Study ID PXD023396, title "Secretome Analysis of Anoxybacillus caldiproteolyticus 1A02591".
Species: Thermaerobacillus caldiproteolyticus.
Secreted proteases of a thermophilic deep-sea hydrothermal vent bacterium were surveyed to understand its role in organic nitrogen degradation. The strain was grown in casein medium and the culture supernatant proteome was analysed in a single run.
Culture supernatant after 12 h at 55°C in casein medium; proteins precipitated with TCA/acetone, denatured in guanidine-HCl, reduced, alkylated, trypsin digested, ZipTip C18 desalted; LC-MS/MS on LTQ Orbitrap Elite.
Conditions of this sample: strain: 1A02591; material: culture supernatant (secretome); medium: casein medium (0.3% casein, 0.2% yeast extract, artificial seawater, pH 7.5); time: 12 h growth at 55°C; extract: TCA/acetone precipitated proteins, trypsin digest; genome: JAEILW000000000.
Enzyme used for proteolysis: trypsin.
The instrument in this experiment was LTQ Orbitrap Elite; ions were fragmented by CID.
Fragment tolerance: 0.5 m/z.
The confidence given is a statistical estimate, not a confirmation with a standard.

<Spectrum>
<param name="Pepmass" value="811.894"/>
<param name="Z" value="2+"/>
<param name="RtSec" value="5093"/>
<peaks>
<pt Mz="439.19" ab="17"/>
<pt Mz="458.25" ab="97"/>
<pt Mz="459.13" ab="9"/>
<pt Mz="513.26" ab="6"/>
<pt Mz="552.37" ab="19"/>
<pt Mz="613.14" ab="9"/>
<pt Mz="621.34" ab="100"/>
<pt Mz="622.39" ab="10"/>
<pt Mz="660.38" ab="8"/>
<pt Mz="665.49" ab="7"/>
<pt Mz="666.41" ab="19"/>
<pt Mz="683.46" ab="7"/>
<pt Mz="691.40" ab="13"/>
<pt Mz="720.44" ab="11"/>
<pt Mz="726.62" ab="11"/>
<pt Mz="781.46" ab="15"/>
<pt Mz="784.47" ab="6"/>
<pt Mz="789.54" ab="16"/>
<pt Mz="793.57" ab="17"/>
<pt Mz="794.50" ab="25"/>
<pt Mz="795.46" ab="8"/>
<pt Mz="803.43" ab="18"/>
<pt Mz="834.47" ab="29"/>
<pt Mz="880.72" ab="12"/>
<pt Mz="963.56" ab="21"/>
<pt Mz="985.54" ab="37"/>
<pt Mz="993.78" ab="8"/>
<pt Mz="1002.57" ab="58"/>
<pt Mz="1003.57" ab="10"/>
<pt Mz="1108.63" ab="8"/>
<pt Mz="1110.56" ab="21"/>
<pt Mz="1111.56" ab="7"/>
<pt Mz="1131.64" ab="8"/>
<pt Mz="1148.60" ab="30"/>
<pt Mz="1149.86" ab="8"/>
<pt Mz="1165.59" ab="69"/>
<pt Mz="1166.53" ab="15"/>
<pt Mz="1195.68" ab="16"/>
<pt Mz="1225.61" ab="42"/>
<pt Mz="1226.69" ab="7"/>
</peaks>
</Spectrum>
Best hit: GLNIDFENVYPADR (confidence 99%)
Share of listed intensity explained: 71% | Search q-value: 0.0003 | Species: Thermaerobacillus caldiproteolyticus | Precursor neutral mass: 1621.773 Da
Assignments:
458.25  y4
459.13  y4+i
513.26  b5
621.34  y5
622.39  y5+i
660.38  b6
720.44  y6
789.54  b7
834.47  y7
963.56  y8
985.54  b9-NH3
1002.57  b9
1003.57  b9+i
1110.56  y9
1111.56  y9+i
1148.60  b10-NH3
1165.59  b10
1166.53  b10+i
1225.61  y10
1226.69  y10+i